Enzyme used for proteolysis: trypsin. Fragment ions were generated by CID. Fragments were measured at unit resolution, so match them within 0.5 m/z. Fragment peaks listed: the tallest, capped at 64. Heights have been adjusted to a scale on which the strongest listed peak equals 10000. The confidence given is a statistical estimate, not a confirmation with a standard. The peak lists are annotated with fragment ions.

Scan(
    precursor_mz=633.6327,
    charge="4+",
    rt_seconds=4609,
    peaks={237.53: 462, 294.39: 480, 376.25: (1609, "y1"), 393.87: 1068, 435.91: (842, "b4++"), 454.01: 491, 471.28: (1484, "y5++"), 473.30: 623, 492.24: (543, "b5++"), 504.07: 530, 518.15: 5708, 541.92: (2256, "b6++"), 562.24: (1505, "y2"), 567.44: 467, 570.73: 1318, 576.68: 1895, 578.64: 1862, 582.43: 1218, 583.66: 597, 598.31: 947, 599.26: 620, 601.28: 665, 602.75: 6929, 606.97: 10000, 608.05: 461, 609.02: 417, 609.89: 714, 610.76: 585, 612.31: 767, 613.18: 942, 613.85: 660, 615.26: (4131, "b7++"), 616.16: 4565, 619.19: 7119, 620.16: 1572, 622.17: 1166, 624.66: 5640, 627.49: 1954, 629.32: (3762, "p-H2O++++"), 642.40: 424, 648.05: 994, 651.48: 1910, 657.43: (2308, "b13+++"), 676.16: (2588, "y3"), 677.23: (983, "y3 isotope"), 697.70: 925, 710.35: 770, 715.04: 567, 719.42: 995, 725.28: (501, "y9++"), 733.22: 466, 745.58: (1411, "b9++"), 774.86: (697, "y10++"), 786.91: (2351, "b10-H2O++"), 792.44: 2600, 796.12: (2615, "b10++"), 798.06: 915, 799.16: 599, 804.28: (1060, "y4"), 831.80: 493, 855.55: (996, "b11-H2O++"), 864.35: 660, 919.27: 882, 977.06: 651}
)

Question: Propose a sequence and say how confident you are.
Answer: [+229.1629]-K[+229.1629]LGLLVFPYTHQNWK[+229.1629]
Estimated probability: 0.99

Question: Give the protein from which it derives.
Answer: Protein YIF1A (Yif1a, Q91XB7), residues 105 to 119.

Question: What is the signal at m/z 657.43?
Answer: m/z 657.43 represents b13+++, namely the first 13 residues (KLGLLVFPYTHQN), charge 3+.